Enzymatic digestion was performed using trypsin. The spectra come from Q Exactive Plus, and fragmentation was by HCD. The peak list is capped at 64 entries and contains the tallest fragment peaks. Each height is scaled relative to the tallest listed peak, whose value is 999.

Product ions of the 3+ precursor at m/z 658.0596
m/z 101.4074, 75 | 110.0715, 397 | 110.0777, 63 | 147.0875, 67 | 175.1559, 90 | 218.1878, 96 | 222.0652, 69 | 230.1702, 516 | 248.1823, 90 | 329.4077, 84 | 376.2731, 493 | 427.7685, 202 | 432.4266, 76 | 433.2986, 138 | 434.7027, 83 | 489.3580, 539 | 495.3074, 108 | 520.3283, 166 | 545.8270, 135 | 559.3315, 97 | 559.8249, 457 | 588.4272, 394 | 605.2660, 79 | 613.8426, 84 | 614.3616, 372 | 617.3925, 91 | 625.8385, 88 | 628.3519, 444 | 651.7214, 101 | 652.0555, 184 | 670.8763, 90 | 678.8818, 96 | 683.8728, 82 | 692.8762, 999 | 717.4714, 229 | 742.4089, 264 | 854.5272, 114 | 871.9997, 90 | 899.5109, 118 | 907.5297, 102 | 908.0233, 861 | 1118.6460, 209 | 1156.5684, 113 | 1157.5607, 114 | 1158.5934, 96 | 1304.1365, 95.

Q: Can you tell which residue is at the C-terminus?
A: Lysine, i.e. K.

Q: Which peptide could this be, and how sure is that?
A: (+229.16)-SK(+229.16)VSEEHEVIK(+229.16) - 99%

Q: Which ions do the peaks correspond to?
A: {"y1": 376.2731, "y2": 489.3580, "y3": 588.4272, "y4": 717.4714, "y5": 854.5272, "y5++": 427.7685, "b5++": 495.3074, "b6": 1118.6460, "b6++": 559.8249, "b7++": 628.3519, "b8++": 692.8762, "b9++": 742.4089, "b8-H2O++": 683.8728, "parent-H2O+++": 652.0555, "H immonium": 110.0715, "cleaved tag": 230.1702}

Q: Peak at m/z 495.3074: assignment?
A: At m/z 495.3074 the ion is b5++, which denotes the first 5 residues (SKVSE), charge 2+.

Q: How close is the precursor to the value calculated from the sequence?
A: The mass error is -2.0 ppm, as the calculated m/z is 658.0609.

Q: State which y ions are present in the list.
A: y1, y2, y3, y4 and y5.

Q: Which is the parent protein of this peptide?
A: Hematopoietic lineage cell-specific protein (HCLS1, A0A8V0XXK6), residues 65 to 75; it is shared, with other genes numbering 1.